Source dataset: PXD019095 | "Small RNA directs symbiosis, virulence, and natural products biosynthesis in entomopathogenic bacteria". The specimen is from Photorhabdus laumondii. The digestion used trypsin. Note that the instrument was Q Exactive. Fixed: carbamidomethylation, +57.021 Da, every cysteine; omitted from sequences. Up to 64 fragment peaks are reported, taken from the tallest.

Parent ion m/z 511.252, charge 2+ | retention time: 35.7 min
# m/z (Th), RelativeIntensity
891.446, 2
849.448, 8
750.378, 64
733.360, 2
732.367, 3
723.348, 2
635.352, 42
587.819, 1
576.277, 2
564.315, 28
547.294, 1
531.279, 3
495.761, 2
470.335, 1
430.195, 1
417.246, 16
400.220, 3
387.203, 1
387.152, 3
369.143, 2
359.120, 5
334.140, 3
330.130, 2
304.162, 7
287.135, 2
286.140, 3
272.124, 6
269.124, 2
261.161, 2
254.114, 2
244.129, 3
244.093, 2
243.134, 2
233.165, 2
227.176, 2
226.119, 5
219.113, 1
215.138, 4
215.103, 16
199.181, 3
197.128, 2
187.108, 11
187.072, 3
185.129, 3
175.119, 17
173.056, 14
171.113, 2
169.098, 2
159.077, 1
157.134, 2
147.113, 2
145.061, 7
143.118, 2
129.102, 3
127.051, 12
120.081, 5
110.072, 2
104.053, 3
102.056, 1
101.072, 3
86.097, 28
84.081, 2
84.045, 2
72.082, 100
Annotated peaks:
175.119: y1+
304.162: y2+
417.246: y3+
564.315: y4+
635.352: y5+
750.378: y6+
849.448: y7+
173.056: b2+
272.124: b3+
387.152: b4+
287.135: y2-NH3+
400.220: y3-NH3+
547.294: y4-NH3+
732.367: y6-H2O+
254.114: b3-H2O+
369.143: b4-H2O+
145.061: a2+
244.129: a3+
159.077: int(DA-CO)
187.072: int(DA)
187.108: int(DV-CO)
215.103: int(DV)
215.138: int(LE-CO)
219.113: int(AF)
233.165: int(FL-CO)
243.134: int(LE)
261.161: int(FL)
286.140: int(VDA)
330.130: int(DVD)
334.140: int(DAF)
72.082: imm. V
84.045: imm. E-H2O
86.097: imm. L/I
102.056: imm. E
120.081: imm. F
733.360: y6-H2O+ isotope
Top candidate: GDVDAFLER - firm
Modifications: none; Formula: C44H68N12O16; Calculated mass: 1020.4876 Da; Matched intensity: 85%; Bond coverage: 7 of 8; Protein: Bifunctional aspartokinase/homoserine dehydrogenase (thrA, A0A6L9JP66); Location: 713-721; Organism: Photorhabdus laumondii; Observed mass: 1020.489 Da; Residues whose order the peaks leave open: G1-D2